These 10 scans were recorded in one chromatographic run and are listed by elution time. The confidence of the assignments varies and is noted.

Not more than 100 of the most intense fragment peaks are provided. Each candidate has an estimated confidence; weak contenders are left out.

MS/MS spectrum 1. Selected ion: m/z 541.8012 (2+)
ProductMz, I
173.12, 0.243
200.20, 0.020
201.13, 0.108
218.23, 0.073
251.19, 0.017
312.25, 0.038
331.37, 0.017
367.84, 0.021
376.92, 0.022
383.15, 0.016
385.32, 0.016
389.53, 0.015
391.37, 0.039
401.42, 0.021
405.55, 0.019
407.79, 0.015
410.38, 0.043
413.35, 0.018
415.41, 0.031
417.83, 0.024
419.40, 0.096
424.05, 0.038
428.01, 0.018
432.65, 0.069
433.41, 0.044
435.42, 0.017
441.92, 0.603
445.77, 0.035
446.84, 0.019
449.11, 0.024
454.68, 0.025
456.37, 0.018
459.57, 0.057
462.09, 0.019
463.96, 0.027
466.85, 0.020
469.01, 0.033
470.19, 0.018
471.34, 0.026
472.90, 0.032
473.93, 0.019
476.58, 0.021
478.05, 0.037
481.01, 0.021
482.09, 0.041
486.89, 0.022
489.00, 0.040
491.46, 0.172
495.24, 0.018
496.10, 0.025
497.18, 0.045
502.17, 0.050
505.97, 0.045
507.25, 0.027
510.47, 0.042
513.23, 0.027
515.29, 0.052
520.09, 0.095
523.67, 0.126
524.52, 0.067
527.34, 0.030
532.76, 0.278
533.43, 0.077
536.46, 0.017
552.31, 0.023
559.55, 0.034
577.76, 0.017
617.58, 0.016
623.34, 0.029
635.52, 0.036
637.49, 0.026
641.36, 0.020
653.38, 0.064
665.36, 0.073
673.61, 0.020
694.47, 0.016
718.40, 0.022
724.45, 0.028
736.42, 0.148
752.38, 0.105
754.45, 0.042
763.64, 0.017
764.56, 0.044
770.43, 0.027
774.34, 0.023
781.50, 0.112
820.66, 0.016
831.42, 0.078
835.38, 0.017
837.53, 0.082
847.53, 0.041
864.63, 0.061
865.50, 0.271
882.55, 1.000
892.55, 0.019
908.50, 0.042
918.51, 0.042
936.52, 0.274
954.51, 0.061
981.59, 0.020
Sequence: TVTQH[Carbamidomethyl]QLAK, 75%
Observed mass: 1081.588 Da
Interpreted peaks: 173.12 [a(2)], 200.20 [y(2)-18], 201.13 [b(2)], 218.23 [y(2)], 441.92 [y(7)^2], 491.46 [y(8)^2], 532.76 [prec-18^2], 653.38 [y(5)], 724.45 [a(6)], 752.38 [b(6)], 781.50 [y(6)], 837.53 [a(7)], 847.53 [b(7)-18], 865.50 [b(7)], 882.55 [y(7)], 908.50 [a(8)], 918.51 [b(8)-18], 936.52 [b(8)], 981.59 [y(8)]

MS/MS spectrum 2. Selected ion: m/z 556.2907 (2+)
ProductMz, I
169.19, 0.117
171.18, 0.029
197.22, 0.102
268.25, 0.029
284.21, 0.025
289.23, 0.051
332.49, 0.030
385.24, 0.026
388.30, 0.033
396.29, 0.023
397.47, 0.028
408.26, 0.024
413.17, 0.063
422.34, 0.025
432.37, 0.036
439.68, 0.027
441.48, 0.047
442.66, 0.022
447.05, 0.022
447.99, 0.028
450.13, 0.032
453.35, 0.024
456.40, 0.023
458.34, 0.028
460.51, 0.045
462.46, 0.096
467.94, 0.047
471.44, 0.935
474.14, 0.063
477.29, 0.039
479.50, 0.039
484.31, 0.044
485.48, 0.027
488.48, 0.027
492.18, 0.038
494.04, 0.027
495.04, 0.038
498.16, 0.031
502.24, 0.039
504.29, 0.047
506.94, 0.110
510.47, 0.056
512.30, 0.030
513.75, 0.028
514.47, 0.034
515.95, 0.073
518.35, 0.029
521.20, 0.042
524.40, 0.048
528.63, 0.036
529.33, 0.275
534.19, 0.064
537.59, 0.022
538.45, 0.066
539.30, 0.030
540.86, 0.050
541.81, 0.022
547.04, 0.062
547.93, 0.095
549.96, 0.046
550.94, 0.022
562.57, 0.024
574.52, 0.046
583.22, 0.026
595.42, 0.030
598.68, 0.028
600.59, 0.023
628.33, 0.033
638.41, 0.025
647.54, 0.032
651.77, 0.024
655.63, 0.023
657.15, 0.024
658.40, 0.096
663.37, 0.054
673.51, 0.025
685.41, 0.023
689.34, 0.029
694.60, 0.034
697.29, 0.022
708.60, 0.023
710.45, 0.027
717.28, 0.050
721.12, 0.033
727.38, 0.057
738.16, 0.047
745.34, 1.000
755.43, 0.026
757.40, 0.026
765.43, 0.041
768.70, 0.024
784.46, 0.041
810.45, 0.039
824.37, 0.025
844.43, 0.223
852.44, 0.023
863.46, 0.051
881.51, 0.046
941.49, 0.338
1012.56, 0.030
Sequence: VAPVSEPE[Carbamidomethyl]AR, 70%
Observed mass: 1110.567 Da
Interpreted peaks: 171.18 [b(2)], 268.25 [b(3)], 462.46 [y(8)-18^2], 471.44 [y(8)^2], 506.94 [y(9)^2], 512.30 [y(4)-17], 529.33 [y(4)], 658.40 [y(5)], 727.38 [y(6)-18], 745.34 [y(6)], 844.43 [y(7)], 941.49 [y(8)], 1012.56 [y(9)]

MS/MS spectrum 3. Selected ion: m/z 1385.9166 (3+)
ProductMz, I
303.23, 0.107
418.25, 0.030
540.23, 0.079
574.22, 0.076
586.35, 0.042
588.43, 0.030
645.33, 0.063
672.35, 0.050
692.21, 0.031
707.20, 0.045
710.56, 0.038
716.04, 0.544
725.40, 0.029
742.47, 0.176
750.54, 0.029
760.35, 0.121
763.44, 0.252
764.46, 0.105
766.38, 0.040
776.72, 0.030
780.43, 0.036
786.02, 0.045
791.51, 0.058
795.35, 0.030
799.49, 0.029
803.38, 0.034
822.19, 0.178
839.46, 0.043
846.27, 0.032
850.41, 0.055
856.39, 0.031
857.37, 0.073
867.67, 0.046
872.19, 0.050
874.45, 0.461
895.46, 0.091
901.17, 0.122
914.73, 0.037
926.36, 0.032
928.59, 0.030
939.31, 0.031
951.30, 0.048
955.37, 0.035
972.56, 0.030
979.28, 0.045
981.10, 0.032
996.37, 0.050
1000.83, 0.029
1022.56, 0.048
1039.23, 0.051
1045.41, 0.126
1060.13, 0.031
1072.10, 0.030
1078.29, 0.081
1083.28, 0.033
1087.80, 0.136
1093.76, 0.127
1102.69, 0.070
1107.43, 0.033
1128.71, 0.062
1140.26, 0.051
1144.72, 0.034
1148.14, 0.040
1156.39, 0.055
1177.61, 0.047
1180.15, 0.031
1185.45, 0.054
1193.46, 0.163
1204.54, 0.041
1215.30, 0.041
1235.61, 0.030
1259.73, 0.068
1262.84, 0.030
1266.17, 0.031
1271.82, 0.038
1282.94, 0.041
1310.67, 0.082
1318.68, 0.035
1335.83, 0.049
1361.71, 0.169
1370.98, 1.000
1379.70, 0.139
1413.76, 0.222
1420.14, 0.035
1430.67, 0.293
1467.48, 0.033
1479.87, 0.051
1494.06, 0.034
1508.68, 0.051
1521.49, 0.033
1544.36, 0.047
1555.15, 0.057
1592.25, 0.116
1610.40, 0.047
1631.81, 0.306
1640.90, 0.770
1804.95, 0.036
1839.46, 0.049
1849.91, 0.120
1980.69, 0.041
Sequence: SNEKDANDPPTEDPEEPDESGVGTPDPTGN[Deamidated]GEDARDDGAR via the M+2 peak, 65%; or SNEKDANDPPTEDPEEPDESGVGTPDPTGNGEDARDDGAR via the M+3 peak, 25%
The 1 Da shift has two readings: isotope or deamidation.
Observed mass: 4154.728 Da (M+2 peak)
Interpreted peaks for the first candidate: 303.23 [y(3)], 418.25 [y(4)], 574.22 [b(5)], 645.33 [b(6)], 672.35 [y(6)-17], 742.47 [y(7)-18 or b(7)-17], 760.35 [y(7)], 856.39 [b(8)-18], 874.45 [b(8)], 1087.80 [y(22)^2], 1193.46 [y(24)^2], 1370.98 [y(27)^2], 1379.70 [prec-18^3], 1413.76 [b(13) or y(14)-18], 1592.25 [y(31)^2], 1640.90 [y(32)^2]

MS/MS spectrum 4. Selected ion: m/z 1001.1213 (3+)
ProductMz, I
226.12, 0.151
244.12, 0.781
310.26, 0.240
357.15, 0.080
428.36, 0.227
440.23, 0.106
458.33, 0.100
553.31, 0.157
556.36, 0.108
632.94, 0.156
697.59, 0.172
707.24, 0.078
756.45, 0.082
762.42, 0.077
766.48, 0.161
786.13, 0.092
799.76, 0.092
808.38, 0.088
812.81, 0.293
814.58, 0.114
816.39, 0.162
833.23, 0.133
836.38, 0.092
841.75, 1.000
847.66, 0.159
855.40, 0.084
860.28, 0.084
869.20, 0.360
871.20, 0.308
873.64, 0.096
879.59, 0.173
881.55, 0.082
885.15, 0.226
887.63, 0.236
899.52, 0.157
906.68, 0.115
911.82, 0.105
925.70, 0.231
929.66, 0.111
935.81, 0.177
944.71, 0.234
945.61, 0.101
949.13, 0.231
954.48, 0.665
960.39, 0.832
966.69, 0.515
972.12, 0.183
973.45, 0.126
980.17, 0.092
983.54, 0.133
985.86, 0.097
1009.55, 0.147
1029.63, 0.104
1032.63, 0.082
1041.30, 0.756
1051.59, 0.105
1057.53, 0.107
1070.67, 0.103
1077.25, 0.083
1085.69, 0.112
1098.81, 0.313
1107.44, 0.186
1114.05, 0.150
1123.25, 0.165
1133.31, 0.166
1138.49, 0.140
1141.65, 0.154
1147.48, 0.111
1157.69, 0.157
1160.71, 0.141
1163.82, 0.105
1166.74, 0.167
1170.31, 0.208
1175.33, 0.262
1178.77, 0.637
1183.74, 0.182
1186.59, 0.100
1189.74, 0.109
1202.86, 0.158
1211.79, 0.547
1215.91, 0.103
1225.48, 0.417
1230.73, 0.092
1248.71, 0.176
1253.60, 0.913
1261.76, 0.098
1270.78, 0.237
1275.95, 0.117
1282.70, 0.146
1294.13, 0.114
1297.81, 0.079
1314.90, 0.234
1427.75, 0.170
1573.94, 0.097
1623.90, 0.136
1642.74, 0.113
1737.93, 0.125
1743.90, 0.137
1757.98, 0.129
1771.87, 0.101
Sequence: none found
Observed mass: 3000.342 Da

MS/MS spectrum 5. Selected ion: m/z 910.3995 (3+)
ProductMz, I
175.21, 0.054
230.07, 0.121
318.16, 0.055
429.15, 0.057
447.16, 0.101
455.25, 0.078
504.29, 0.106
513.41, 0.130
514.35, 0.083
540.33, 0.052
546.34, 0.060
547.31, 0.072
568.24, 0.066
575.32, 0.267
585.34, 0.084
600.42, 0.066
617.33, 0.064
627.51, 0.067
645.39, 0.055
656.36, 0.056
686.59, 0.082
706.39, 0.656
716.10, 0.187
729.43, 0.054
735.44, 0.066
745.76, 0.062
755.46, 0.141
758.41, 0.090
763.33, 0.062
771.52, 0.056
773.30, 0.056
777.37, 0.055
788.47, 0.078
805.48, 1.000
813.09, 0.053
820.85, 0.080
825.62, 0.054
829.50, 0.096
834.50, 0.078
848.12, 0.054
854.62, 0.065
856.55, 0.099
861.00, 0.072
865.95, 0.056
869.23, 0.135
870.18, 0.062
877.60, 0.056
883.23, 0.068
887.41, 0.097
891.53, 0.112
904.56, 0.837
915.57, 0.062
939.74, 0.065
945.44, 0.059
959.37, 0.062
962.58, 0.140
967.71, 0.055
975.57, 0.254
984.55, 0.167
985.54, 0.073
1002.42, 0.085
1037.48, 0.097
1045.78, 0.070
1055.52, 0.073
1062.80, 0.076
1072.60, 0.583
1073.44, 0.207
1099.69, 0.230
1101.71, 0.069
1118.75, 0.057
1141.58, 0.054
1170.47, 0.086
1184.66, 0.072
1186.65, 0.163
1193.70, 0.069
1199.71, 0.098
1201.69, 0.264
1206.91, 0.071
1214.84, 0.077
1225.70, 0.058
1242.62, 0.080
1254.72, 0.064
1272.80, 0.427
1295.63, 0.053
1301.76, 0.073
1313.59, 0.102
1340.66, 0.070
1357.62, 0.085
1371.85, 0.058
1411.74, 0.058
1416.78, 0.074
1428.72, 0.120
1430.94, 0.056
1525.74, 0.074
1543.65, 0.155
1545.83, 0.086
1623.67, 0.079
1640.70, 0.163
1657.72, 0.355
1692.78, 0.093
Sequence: DNAGNIADEHFQ[Deamidated]DDNPAVVMANSGAR, 95%
Observed mass: 2728.177 Da; Order not fixed by the main ion series: D1-N2, A3-I6, S23-G24
Interpreted peaks: 175.21 [y(1)], 230.07 [b(2)], 455.25 [b(5)-17], 504.29 [y(5)], 568.24 [b(6)-17], 575.32 [y(6)], 585.34 [b(6)], 656.36 [b(7)], 706.39 [y(7)], 716.10 [y(20)^3], 763.33 [b(14)-18^2], 771.52 [b(8)], 788.47 [y(8)-17], 805.48 [y(8)], 829.50 [b(15)^2], 887.41 [y(9)-17], 904.56 [y(9)], 915.57 [y(17)^2], 975.57 [y(10)], 1037.48 [b(10) or y(19)^2], 1072.60 [y(11)], 1073.44 [y(11) isotope], 1170.47 [b(22)^2], 1184.66 [b(11)], 1186.65 [y(12)], 1242.62 [b(24)^2], 1295.63 [b(12)-18], 1301.76 [y(13)], 1313.59 [b(12)], 1416.78 [y(14)], 1428.72 [b(13)], 1543.65 [b(14)], 1545.83 [y(15)], 1640.70 [b(15)-17], 1657.72 [b(15)], 1692.78 [y(16)]

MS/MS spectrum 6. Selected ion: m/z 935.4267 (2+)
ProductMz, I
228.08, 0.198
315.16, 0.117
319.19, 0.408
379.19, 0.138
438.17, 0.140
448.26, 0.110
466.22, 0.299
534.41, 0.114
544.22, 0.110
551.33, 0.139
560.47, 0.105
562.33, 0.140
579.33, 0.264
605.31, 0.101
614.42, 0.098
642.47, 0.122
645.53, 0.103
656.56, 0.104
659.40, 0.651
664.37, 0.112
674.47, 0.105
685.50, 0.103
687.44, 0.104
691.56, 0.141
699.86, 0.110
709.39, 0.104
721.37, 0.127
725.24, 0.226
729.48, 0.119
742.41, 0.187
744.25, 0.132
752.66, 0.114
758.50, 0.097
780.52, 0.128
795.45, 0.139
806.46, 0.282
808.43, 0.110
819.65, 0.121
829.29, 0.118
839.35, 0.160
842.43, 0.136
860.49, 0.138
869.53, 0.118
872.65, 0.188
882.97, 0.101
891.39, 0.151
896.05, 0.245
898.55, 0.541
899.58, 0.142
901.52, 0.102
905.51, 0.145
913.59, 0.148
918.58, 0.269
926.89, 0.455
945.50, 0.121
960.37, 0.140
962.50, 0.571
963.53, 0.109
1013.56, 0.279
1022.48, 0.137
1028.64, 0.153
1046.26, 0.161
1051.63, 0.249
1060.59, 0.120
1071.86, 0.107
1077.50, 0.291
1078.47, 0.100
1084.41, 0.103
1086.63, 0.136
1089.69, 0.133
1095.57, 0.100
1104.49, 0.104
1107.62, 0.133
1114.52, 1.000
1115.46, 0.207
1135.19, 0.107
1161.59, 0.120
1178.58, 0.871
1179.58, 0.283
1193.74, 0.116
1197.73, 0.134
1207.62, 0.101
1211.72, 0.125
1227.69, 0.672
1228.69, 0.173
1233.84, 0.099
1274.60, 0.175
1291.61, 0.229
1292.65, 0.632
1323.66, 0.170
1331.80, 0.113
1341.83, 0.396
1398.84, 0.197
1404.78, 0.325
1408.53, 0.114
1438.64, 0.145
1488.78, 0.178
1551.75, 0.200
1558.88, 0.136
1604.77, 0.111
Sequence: not identified
Observed mass: 1868.839 Da

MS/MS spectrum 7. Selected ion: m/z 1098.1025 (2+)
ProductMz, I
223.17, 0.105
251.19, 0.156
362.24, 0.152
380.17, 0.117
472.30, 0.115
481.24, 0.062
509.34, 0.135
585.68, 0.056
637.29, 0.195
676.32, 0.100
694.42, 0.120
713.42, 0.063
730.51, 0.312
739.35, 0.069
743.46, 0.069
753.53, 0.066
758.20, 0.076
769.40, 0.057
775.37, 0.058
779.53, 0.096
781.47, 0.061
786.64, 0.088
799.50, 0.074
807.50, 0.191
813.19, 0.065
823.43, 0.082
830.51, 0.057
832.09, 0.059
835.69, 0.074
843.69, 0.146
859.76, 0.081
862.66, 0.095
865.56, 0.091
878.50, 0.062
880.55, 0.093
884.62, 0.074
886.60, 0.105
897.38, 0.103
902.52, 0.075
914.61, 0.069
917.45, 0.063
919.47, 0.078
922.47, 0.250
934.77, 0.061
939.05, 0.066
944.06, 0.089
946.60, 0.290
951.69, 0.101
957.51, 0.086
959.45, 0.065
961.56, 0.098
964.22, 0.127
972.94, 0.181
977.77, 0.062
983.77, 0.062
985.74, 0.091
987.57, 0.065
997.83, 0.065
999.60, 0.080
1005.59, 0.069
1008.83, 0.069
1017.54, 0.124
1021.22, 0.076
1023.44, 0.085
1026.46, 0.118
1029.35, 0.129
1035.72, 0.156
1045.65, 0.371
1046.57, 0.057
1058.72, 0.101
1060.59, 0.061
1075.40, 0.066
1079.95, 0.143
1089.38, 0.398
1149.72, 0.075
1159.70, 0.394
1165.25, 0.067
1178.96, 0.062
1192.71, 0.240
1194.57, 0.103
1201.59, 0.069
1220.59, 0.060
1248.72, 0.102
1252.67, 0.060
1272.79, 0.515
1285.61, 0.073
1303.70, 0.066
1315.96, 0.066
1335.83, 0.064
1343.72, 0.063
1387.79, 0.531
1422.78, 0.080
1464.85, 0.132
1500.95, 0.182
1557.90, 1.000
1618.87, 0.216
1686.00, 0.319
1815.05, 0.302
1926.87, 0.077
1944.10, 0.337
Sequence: HLEEKGIDINVSEPIVVFR via the M+1 peak, 99%
Observed mass: 2194.190 Da (M+1 peak); Order not fixed by the main ion series: I15-R19
Interpreted peaks: 223.17 [a(2)], 251.19 [b(2)], 362.24 [b(3)-18], 380.17 [b(3)], 481.24 [a(4)], 509.34 [b(4)], 637.29 [b(5)], 676.32 [b(6)-18], 694.42 [b(6)], 713.42 [y(6)-17], 730.51 [y(6)], 779.53 [a(7) or y(14)^2], 781.47 [b(14)^2], 807.50 [b(7)], 843.69 [y(15)^2], 922.47 [b(8)], 946.60 [y(8)], 1017.54 [b(9)-18], 1029.35 [y(18)^2], 1035.72 [b(9)], 1045.65 [y(9)], 1046.57 [y(9) isotope], 1149.72 [b(10)], 1159.70 [y(10)], 1248.72 [b(11)], 1272.79 [y(11)], 1335.83 [b(12)], 1387.79 [y(12)], 1464.85 [b(13)], 1500.95 [y(13)], 1557.90 [y(14)], 1686.00 [y(15)], 1815.05 [y(16)], 1944.10 [y(17)]

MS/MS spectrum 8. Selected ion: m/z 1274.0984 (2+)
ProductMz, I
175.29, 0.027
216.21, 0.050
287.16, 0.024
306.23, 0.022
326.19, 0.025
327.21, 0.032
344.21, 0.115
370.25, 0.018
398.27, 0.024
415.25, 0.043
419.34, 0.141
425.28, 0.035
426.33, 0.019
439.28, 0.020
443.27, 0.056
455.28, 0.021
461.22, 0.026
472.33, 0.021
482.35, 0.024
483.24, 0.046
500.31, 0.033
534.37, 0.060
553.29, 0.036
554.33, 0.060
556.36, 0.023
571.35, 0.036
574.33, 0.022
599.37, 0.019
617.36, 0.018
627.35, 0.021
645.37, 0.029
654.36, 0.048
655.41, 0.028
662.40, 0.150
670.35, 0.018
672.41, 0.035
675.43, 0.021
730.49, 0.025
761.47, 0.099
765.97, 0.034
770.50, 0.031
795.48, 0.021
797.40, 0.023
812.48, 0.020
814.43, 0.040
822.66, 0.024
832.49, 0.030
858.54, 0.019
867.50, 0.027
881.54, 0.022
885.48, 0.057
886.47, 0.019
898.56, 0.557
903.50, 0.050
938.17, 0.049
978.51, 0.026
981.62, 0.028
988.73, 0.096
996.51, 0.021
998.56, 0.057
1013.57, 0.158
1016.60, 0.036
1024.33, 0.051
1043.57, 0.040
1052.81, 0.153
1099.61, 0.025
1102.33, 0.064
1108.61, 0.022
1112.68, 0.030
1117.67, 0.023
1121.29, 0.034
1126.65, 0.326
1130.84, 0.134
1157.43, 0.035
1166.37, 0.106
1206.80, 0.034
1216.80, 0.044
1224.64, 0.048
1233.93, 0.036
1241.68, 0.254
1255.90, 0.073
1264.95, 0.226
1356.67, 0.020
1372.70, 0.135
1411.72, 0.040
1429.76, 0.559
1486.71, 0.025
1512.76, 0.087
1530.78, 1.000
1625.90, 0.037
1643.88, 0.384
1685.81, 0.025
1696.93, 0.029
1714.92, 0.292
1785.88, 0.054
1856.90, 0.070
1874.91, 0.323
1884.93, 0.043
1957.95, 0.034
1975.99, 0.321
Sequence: NTAGVGATC[Carbamidomethyl]AITGMDLDHVQDLMR via the M+1 peak, 99%
Observed mass: 2546.182 Da (M+1 peak); Order not fixed by the main ion series: none
Interpreted peaks: 175.29 [y(1)], 216.21 [b(2)], 287.16 [b(3)], 306.23 [y(2)], 326.19 [b(4)-18], 327.21 [b(4)-17], 344.21 [b(4)], 415.25 [a(5)], 419.34 [y(3)], 425.28 [b(5)-18], 426.33 [b(5)-17], 443.27 [b(5)], 472.33 [a(6)], 482.35 [b(6)-18], 483.24 [b(6)-17], 500.31 [b(6)], 534.37 [y(4)], 553.29 [b(7)-18], 554.33 [b(7)-17], 571.35 [b(7)], 645.37 [y(5)-17], 654.36 [b(8)-18], 662.40 [y(5)], 672.41 [b(8)], 761.47 [y(6)], 765.97 [y(13)^2], 814.43 [b(9)-18], 822.66 [y(14)^2], 832.49 [b(9)], 881.54 [y(7)-17], 885.48 [b(10)-18], 886.47 [b(10)-17], 898.56 [y(7)], 903.50 [b(10)], 938.17 [y(16)^2], 988.73 [y(17)^2], 996.51 [y(8)-17], 998.56 [b(11)-18], 1013.57 [y(8)], 1016.60 [b(11)], 1052.81 [y(19)^2], 1099.61 [b(12)-18], 1108.61 [y(9)-18], 1117.67 [b(12)], 1126.65 [y(9)], 1130.84 [y(21)^2], 1166.37 [y(22)^2], 1216.80 [y(23)^2], 1224.64 [y(10)-17], 1241.68 [y(10)], 1264.95 [prec-18^2], 1372.70 [y(11)], 1411.72 [y(12)-18], 1429.76 [y(12)], 1512.76 [y(13)-18], 1530.78 [y(13)], 1625.90 [y(14)-18], 1643.88 [y(14)], 1696.93 [y(15)-18], 1714.92 [y(15)], 1785.88 [b(18)], 1874.91 [y(16)], 1884.93 [b(19)], 1957.95 [y(17)-18], 1975.99 [y(17)]

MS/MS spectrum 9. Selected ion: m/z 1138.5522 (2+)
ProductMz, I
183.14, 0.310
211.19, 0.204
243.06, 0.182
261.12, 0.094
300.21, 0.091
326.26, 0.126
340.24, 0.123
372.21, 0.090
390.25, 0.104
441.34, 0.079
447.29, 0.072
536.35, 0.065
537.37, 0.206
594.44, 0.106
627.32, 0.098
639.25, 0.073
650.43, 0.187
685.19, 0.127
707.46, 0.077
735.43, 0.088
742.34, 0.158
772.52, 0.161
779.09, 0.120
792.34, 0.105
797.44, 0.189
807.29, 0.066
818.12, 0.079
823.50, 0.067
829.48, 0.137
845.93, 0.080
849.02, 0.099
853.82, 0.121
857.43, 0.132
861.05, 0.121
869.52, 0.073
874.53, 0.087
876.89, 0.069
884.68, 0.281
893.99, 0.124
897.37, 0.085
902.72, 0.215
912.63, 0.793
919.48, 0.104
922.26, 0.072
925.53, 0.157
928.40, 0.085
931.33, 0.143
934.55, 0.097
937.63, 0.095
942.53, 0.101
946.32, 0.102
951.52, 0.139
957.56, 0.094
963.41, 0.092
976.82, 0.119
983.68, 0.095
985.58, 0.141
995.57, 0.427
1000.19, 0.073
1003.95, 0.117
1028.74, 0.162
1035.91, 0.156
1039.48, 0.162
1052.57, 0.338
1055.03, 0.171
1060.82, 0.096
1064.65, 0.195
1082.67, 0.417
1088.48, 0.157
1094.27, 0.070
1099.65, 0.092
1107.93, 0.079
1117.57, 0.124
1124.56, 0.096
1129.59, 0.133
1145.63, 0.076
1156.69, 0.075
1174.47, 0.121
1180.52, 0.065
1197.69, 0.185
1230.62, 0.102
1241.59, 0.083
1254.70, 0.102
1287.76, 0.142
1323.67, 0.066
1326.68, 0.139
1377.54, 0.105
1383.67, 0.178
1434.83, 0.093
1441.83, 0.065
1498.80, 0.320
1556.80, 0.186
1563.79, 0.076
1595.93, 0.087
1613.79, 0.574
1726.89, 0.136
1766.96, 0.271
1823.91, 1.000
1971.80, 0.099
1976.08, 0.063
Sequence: LEPLPLDDE[Carbamidomethyl]DSPTFLFENK, 35%; or LEPLPLDD[Carbamidomethyl]EDSPTFLFENK, 15%; or LEPLPLD[Carbamidomethyl]DEDSPTFLFENK, 10%; or LEPLPLDDED[Carbamidomethyl]SPTFLFENK, 10%
Same sequence; the site is what is uncertain.
Observed mass: 2275.090 Da
Interpreted peaks for the first candidate: 243.06 [b(2)], 261.12 [y(2)], 340.24 [b(3)], 372.21 [y(3)-18], 390.25 [y(3)], 537.37 [y(4)], 650.43 [y(5)], 797.44 [y(6)], 807.29 [y(13)^2], 912.63 [y(15)^2], 995.57 [y(8)], 1064.65 [y(9)-18], 1082.67 [y(9)], 1129.59 [prec-18^2], 1180.52 [y(10)-17], 1197.69 [y(10)], 1383.67 [y(11)], 1498.80 [y(12)], 1613.79 [y(13)], 1726.89 [y(14)], 1823.91 [y(15)]

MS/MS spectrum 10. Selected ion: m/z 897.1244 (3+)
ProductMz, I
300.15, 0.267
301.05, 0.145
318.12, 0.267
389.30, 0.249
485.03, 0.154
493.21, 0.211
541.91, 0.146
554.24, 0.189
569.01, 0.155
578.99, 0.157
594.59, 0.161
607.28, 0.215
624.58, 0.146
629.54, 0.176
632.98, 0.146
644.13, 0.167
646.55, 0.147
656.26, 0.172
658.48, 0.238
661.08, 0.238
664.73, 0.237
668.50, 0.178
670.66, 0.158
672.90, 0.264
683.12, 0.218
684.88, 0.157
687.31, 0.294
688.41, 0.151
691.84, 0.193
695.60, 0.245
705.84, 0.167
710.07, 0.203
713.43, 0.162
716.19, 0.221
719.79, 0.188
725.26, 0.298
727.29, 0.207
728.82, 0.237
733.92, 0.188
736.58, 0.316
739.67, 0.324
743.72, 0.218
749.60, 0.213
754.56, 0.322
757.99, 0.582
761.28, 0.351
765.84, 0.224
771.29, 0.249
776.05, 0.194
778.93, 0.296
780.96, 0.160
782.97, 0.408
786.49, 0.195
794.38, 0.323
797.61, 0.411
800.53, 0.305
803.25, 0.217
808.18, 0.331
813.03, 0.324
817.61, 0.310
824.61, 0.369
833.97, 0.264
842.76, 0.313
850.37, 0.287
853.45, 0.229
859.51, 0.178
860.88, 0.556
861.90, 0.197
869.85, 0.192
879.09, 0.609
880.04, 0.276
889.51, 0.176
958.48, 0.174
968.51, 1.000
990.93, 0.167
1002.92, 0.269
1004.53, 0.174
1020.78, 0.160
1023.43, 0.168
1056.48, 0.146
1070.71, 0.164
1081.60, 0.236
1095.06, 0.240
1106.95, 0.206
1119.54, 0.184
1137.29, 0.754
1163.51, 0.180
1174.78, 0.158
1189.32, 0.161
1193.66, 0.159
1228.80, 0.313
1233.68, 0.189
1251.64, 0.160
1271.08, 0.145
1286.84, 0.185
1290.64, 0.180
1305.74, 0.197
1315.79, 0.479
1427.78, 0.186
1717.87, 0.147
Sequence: DSDVPGISAESTTLSFLPLAHVFER via the M+1 peak, 99%
Observed mass: 2688.351 Da (M+1 peak); Order not fixed by the main ion series: D1-D3, V4-I7, A9-E10, S11-T12, T13-L14, P18-V22, F23-R25
Interpreted peaks: 300.15 [b(3)-18], 318.12 [b(3)], 485.03 [y(8)^2], 658.48 [y(11)^2], 687.31 [y(5) or b(14)^2], 765.84 [y(13)^2], 771.29 [b(8)], 853.45 [y(7)-18], 859.51 [y(15)^2], 860.88 [b(17)^2], 968.51 [y(8)], 1002.92 [y(18)^2], 1081.60 [y(9)], 1119.54 [b(22)^2], 1228.80 [y(10)], 1315.79 [y(11)], 1717.87 [y(15)]

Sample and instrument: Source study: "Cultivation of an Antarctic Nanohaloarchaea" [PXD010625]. Experimental condition: run type: fraction series; organism: Candidatus Nanohaloarchaeum antarcticus with Halorubrum lacusprofundi (enrichment co-culture); material: cells (whole cell protein extract); extract: SDS-PAGE gel slice, in-gel trypsin digest; fraction: gel slice 95-175 kDa. Proteins were digested with trypsin. Spectra from Orbitrap Fusion Lumos. Fragment tolerance: 0.5 m/z.